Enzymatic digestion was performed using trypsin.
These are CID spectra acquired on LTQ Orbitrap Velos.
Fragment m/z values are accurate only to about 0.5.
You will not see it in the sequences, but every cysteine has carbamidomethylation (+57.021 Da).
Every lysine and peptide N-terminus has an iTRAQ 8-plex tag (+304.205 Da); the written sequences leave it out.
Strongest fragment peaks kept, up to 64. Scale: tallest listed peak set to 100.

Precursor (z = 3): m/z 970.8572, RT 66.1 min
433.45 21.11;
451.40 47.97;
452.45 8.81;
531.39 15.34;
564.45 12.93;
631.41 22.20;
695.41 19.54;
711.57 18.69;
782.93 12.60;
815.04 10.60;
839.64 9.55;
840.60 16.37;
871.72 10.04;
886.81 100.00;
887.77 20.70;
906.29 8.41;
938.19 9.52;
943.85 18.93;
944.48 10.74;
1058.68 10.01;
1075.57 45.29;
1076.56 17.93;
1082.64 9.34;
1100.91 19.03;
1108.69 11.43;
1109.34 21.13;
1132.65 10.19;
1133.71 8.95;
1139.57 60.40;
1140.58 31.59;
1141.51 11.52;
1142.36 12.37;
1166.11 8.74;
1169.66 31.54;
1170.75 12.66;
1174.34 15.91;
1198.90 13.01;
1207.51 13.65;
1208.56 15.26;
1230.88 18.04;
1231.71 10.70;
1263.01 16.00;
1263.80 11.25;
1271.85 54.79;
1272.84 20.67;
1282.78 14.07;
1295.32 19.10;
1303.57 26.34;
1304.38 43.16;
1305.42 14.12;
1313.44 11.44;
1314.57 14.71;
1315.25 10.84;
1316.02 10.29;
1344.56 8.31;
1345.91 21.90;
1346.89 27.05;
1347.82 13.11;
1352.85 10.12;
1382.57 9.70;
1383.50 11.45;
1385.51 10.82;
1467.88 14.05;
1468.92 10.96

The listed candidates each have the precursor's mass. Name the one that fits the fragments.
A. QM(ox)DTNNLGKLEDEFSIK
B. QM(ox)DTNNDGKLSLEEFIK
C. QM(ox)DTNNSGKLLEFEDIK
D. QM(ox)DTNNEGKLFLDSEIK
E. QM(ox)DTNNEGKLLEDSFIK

B
Matches (b and y ions) = 10 for A, 19 for B, 10 for C, 10 for D and 11 for E.

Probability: 99%
Annotation: b1 or y1-18 = 433.45; y1 = 451.40; y1 M+1 = 452.45; y2 = 564.45; b3 = 695.41; y3 = 711.57; b9(2+) = 815.04; y4 = 840.60; b10(2+) = 871.72; y10(2+) = 886.81; y11(2+) = 944.48; y6 = 1082.64; b14(2+) = 1100.91; y14(2+) = 1108.69; b7 = 1139.57; b7 M+1 = 1140.58; y7 = 1169.66; y7 M+1 = 1170.75; b15(2+) = 1174.34; b16(2+) or y16-18(2+) = 1230.88; y8 = 1282.78